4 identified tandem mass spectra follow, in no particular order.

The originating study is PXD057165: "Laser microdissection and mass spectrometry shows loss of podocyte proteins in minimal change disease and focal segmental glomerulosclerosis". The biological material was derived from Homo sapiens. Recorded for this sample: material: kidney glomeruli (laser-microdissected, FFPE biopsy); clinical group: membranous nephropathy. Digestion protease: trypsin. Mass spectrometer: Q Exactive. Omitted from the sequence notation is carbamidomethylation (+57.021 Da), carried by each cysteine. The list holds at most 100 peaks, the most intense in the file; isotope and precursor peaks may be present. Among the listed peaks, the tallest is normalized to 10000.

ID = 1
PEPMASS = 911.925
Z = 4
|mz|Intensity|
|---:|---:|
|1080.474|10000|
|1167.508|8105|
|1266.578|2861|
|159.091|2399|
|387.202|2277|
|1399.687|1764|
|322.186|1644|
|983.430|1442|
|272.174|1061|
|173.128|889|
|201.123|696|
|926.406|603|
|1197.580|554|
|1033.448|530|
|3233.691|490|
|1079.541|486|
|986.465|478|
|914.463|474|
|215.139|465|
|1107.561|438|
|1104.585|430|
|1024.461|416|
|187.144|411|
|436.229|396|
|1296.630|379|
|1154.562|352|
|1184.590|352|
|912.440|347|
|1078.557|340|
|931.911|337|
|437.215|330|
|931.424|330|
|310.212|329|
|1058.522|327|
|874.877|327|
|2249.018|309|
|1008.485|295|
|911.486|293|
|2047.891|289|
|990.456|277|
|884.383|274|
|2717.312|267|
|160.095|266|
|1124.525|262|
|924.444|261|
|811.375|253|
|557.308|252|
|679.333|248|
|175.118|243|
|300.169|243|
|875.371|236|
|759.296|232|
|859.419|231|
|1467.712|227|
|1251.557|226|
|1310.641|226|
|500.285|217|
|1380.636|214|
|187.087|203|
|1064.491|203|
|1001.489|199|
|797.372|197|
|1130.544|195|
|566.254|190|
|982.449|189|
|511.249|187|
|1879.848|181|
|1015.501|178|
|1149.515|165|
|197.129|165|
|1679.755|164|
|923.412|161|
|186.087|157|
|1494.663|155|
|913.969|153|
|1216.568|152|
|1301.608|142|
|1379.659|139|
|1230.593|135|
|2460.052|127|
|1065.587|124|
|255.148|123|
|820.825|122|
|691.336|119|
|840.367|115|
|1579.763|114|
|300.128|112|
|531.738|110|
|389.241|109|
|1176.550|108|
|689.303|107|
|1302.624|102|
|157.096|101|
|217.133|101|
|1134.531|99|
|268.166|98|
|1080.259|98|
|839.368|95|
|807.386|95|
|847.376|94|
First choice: SLWIGYSFLMHTAAGDEGGGQSLVSPGSCLEDFR - 90%
Cleavages seen: 17 of 33
Fragment matches:
imm W: 159.091
imm W M+1: 160.095
a2+: 173.128
y1+: 175.118
int(GQ): 186.087
b2+: 201.123
int(LW-CO): 272.174
int(GGGQ): 300.128
int(LW): 300.169
y2+: 322.186
b3+: 387.202
y3+: 437.215
b4+: 500.285
y9-H2O++: 531.738
b5+: 557.308
y4+: 566.254
y5+: 679.333
y6+: 839.368
y7+: 926.406
b17-H2O++: 931.424
y8+: 983.430
y9+: 1080.474
y10+: 1167.508
b24-H2O++: 1230.593
y11+: 1266.578
y12+: 1379.659
b17+: 1879.848
b22-NH3+: 2249.018

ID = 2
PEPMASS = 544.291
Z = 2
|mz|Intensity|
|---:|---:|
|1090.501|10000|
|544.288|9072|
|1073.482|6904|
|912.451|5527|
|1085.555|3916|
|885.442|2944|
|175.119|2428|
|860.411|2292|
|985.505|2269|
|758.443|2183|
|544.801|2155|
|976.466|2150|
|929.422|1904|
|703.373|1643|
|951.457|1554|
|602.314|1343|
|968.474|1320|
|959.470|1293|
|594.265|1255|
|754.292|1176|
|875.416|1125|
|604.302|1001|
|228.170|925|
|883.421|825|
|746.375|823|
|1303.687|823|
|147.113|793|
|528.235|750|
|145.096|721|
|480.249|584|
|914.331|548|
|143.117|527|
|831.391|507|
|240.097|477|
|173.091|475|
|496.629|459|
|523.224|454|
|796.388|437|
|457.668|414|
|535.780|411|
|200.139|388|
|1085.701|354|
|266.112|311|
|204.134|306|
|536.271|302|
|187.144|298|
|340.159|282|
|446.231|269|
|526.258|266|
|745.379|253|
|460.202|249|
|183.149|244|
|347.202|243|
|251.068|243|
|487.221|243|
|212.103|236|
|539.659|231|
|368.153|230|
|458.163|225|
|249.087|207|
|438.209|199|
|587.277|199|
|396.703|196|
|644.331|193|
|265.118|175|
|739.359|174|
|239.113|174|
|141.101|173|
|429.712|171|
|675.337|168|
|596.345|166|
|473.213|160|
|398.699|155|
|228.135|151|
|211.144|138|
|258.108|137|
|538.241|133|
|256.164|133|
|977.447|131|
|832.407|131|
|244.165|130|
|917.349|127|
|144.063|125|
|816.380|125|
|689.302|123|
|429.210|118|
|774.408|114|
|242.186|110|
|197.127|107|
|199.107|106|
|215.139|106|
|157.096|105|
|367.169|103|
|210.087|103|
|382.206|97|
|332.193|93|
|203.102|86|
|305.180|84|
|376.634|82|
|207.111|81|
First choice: KVDTTPNQGK - 90%
Cleavages seen: 8 of 9
Fragment matches:
y1+: 147.113
y2+: 204.134
b2-NH3+: 211.144
b2+: 228.170
y3+: 332.193
y4-NH3+: 429.210
y4+: 446.231
y9++: 480.249
y5-NH3+: 526.258
parent-NH3++: 535.780
parent++: 544.288
y6+: 644.331
b7-NH3+: 739.359
y7+: 745.379
y8+: 860.411
y9+: 959.470

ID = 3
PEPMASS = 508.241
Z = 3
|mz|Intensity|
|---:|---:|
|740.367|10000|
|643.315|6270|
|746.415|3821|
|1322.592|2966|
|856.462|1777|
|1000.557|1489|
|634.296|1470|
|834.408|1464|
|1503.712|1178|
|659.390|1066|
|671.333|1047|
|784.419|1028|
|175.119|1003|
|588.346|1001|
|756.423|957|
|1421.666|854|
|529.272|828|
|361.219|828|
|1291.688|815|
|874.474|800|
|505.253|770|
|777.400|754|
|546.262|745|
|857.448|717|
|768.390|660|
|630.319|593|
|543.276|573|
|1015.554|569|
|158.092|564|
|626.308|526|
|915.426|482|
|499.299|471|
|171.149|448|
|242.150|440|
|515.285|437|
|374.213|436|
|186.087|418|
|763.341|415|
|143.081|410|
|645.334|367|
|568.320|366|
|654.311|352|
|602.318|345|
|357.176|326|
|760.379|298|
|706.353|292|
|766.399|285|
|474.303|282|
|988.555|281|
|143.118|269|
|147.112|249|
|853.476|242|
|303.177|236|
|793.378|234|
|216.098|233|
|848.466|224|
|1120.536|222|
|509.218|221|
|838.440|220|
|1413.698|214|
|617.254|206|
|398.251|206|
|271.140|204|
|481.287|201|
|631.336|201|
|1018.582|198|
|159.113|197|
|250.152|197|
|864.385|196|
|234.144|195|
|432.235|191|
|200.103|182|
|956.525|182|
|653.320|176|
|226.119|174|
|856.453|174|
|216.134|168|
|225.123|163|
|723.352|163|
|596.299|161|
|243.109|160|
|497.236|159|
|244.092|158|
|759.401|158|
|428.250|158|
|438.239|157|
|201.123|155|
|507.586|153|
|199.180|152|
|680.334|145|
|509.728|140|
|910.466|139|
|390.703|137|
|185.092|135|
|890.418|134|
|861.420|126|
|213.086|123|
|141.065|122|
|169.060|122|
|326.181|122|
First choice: RQLTCTEEMAQR - 90%
Cleavages seen: 9 of 11
Fragment matches:
y1-NH3+: 158.092
y1+: 175.119
b4++: 250.152
y2+: 303.177
y3+: 374.213
b3+: 398.251
b4-H2O+: 481.287
b4+: 499.299
y4+: 505.253
y5+: 634.296
b6+: 760.379
y6+: 763.341
y7+: 864.385

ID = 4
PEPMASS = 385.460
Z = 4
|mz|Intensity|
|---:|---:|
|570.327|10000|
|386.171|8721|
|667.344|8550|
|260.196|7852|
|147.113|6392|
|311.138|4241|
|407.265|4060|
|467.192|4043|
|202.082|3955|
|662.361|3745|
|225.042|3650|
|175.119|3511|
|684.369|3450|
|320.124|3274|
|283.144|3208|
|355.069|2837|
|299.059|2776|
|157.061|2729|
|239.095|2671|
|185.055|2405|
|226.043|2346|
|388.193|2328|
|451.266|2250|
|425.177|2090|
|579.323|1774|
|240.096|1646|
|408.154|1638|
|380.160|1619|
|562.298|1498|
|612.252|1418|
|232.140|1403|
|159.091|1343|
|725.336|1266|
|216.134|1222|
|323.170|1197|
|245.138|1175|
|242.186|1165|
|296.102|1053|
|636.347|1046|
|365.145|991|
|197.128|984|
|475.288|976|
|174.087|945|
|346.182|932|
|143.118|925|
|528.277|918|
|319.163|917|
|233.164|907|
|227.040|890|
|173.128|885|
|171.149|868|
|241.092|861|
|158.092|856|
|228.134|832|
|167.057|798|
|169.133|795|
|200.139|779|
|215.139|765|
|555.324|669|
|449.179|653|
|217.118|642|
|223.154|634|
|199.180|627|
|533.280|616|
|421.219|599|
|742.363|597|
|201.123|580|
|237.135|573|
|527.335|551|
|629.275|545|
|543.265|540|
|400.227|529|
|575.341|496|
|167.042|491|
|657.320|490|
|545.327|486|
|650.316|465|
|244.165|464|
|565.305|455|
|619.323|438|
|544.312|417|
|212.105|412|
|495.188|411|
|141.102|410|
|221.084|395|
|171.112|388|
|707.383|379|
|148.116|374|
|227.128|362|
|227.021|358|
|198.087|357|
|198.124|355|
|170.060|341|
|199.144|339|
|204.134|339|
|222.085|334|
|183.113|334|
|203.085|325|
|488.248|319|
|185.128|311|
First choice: SKVQSLHLWNNGR - 90%
Cleavages seen: 4 of 12
Fragment matches:
y1-NH3+: 158.092
imm W: 159.091
y1+: 175.119
b2-H2O+: 198.124
b2+: 216.134
y2+: 232.140
y3+: 346.182
y5-NH3+: 629.275
y6-NH3+: 742.363